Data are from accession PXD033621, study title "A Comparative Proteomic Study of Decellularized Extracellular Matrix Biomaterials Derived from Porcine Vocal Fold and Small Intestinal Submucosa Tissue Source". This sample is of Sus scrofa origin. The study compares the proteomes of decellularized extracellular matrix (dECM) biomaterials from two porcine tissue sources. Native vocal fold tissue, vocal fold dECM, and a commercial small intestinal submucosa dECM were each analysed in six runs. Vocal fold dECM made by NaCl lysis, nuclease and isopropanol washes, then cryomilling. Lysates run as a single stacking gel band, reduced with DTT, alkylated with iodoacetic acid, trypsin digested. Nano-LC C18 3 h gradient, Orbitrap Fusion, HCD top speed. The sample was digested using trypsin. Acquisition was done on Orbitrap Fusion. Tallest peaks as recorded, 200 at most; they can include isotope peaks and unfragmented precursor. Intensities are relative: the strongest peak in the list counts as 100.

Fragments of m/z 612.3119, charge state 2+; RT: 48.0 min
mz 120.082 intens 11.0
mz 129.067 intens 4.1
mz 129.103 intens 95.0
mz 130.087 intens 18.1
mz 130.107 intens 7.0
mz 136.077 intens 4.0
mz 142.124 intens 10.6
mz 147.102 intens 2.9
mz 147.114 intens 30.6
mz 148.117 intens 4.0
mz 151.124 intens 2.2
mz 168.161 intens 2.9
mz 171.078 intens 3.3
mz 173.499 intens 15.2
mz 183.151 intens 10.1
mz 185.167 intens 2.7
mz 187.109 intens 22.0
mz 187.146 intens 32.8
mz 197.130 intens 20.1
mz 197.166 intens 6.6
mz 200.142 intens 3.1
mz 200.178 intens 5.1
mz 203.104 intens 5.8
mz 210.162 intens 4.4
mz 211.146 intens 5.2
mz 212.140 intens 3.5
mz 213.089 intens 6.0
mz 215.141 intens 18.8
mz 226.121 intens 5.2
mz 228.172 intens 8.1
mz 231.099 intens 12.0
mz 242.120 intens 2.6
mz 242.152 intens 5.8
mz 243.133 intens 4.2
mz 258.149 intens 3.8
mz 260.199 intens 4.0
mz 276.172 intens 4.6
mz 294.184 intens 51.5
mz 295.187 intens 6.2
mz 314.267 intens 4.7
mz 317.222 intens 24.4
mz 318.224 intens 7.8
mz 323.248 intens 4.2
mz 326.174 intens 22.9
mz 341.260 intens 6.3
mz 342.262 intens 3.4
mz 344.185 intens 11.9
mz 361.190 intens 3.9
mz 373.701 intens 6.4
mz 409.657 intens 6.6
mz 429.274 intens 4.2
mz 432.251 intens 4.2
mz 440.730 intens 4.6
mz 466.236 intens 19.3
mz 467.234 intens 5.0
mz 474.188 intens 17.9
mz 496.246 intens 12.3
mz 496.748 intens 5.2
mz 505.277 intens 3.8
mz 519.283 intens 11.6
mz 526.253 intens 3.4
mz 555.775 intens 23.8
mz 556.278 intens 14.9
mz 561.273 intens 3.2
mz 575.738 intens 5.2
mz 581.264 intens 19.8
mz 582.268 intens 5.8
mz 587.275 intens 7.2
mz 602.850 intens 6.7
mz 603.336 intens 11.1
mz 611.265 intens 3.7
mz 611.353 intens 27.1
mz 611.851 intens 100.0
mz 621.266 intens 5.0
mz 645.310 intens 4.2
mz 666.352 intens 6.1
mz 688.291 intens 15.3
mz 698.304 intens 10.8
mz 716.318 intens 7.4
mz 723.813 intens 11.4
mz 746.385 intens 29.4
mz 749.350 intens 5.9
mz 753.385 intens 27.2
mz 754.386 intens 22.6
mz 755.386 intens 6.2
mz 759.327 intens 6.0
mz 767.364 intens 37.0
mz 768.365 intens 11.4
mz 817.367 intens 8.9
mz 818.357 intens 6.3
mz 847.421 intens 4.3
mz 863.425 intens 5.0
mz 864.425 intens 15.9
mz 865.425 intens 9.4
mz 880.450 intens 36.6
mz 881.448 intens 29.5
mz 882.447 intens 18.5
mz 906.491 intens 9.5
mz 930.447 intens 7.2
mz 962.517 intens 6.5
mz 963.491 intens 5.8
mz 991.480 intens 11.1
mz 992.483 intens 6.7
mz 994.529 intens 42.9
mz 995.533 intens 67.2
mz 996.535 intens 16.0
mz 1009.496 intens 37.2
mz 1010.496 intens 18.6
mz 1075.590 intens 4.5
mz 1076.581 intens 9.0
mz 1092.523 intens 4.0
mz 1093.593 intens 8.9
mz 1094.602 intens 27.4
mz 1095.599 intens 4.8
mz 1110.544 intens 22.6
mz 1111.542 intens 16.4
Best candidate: ITEIK[+58.0055]DGDFK (75%)
Fragment ions: 120.082 immonium F; 129.103 y1-H2O; 130.087 y1-NH3; 130.107 y1-H2O 13C; 147.114 y1; 148.117 y1 13C; 187.146 a2; 197.130 b2-H2O; 215.141 b2; 276.172 y2-H2O; 294.184 y2; 295.187 y2 13C; 326.174 b3-H2O; 344.185 b3; 440.730 y7 2+; 466.236 y4; 474.188 int. K[+58.0055]DGD; 496.246 y8-H2O 2+; 496.748 y8-H2O 2+ 13C; 555.775 y9 2+; 556.278 y9 2+ 13C; 581.264 y5; 582.268 y5 13C; 749.350 y6-H2O; 767.364 y6; 768.365 y6 13C; 863.425 y7-NH3; 880.450 y7; 881.448 y7 13C; 882.447 y7 13C2; 930.447 b8; 991.480 y8-H2O; 992.483 y8-H2O 13C; 1009.496 y8; 1010.496 y8 13C; 1092.523 y9-H2O; 1110.544 y9; 1111.542 y9 13C